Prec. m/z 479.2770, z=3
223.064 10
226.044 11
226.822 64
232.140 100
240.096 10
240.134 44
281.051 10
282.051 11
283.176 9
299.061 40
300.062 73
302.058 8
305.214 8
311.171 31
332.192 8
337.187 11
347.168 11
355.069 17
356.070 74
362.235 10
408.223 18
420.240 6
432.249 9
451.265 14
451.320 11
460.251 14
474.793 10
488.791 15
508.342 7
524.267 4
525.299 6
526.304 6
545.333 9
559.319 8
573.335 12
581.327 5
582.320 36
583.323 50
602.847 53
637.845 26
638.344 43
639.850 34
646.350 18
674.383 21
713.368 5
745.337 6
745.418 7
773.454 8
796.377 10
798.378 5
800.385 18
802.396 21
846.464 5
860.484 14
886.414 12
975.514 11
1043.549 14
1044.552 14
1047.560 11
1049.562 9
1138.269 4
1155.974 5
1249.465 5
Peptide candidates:
1. [+304.2071]-RDSVTLLDGR, 99%
Molecular formula: C54[13C]7H107N17[15N]2O20
Precursor error: -1.6 ppm
Share of listed intensity explained: 28%
Backbone bonds with an ion: 8 of 9
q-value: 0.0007
Protein match: Lycopene cyclase (Bd1730, Q6MMA6)
Residues: 123-132
Precursor neutral mass: 1434.809 Da
Labelled peaks: {"232.140": "y2", "305.214": "whole tag", "332.192": "b3 2+", "347.168": "y3", "432.249": "b5 2+", "460.251": "y4", "488.791": "b6 2+", "545.333": "b7 2+", "559.319": "b2-NH3", "573.335": "y5", "602.847": "b8 2+", "646.350": "b3-NH3", "674.383": "y6", "745.418": "b4-NH3", "773.454": "y7", "846.464": "b5-NH3", "860.484": "y8", "975.514": "y9"}

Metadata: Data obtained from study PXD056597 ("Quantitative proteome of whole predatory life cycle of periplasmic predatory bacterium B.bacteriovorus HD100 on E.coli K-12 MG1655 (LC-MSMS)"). The sample originates from Bdellovibrio bacteriovorus HD100. Conditions of this sample: strain: HD100 and K-12 MG1655; material: cell pellet; genotype: wild type; medium: Ca/HEPES buffer. Enzymatic digestion was performed using trypsin. Instrument used: Orbitrap Fusion Lumos.